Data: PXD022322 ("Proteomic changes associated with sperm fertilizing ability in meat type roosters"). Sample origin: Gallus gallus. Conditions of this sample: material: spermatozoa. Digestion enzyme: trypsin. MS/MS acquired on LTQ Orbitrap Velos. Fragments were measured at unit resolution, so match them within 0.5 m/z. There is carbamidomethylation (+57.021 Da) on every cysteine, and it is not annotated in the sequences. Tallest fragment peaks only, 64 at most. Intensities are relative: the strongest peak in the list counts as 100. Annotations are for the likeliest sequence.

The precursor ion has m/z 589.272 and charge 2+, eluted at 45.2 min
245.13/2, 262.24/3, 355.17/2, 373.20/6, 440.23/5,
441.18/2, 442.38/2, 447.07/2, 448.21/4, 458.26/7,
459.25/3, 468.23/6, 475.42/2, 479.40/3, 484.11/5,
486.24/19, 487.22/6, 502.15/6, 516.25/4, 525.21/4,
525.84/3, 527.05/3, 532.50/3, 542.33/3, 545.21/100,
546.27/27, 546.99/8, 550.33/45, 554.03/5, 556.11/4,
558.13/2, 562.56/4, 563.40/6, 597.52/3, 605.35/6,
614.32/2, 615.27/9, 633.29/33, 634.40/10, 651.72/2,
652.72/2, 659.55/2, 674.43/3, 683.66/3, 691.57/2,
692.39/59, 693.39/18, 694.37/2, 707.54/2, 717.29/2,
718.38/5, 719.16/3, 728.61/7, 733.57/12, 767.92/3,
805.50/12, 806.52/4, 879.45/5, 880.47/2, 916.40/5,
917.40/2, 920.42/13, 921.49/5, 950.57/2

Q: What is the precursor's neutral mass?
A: It comes to 1176.529 Da, via (m/z − 1.00728) × 2.

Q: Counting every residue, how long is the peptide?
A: Number of residues: 11.

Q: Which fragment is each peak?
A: y2 +DK = 262.24; y4 +AD = 448.21; y5 +P = 545.21; y6 +F = 692.39; y7 +L = 805.50; y8 +D = 920.42; b4 = 373.20; b5 +L = 486.24; b6 +F = 633.29; b9 +PAD = 916.40; y2-NH3 = 245.13; b4-H2O = 355.17; b5-H2O = 468.23; b6-H2O = 615.27; b5 isotope = 487.22; y5 isotope = 546.27; b6 isotope = 634.40; y6 isotope = 693.39; y7 isotope = 806.52; b9 isotope = 917.40; y8 isotope = 921.49

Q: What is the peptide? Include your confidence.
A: AGEDLFPADDK
Match probability: 99%

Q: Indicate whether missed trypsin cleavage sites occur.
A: Zero.

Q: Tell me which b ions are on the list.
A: b4, b5, b6 and b9.

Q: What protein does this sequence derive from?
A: aldose reductase (AKR1B1, A0A8V0YJV4), residues 244 to 254.

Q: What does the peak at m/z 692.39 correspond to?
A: mz=692.39; ion=y6; description=the last 6 residues (FPADDK), charge 1+